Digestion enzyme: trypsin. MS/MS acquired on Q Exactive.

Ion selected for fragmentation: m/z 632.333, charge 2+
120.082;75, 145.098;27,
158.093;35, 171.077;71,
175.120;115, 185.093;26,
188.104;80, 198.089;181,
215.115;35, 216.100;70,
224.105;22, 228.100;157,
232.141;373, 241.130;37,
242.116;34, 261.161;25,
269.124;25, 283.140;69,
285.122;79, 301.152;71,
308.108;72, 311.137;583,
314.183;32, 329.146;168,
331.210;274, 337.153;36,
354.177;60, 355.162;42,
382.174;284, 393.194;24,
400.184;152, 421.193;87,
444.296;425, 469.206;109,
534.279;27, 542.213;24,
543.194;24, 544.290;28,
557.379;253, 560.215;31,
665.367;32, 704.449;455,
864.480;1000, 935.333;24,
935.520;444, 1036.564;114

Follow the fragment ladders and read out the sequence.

Precursor m/z 632.333 at 2+ works out to 1262.651 Da neutral mass.

The y-ion series, read from the C-terminus, with a start of 19.018 (water plus a proton):
y1 175.120: +156.102 = R
y2 232.141: +57.021 = G
y3 331.210: +99.069 = V
y4 444.296: +113.086 = L/I
y5 557.379: +113.083 = L/I
y6 704.449: +147.070 = F
y7 864.480: +160.031 = C(+57.02)
y8 935.520: +71.040 = A
y9 1036.564: +101.044 = T
What is left from the last y ion to MH+: 227.09 = a stretch that the mass alone does not identify

Start at 1.007 (a proton) and follow the b series from the N-terminus:
b? 228.100: +227.093 = a stretch that the mass alone does not identify
b? 329.146: +101.046 = T
b? 400.184: +71.038 = A
b? 560.215: +160.031 = C(+57.02)

Partial sequence: <gap 227.093>TAC(cam)FLLVGR. L is written for L/I.

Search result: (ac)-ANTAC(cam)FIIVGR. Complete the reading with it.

227.093: (ac)-AN, 227.091 by calculation
Peptide mass: 1262.644 Da (calculated).

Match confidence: confident, 99%
Fragment annotation: 120.082 (imm. F), 158.093 (y1-NH3), 175.120 (y1), 188.104 (int(NT-CO)), 198.089 (int(NT-H2O)), 215.115 (y2-NH3), 216.100 (int(NT)), 228.100 (b2), 232.141 (y2), 261.161 (int(FI)), 301.152 (a3), 308.108 (int(C(cam)F)), 311.137 (b3-H2O), 314.183 (y3-NH3), 329.146 (b3), 331.210 (y3), 382.174 (b4-H2O), 400.184 (b4), 421.193 (int(C(cam)FI)), 444.296 (y4), 534.279 (int(C(cam)FII)), 543.194 (b5-NH3), 557.379 (y5), 560.215 (b5), 704.449 (y6), 864.480 (y7), 935.520 (y8), 1036.564 (y9)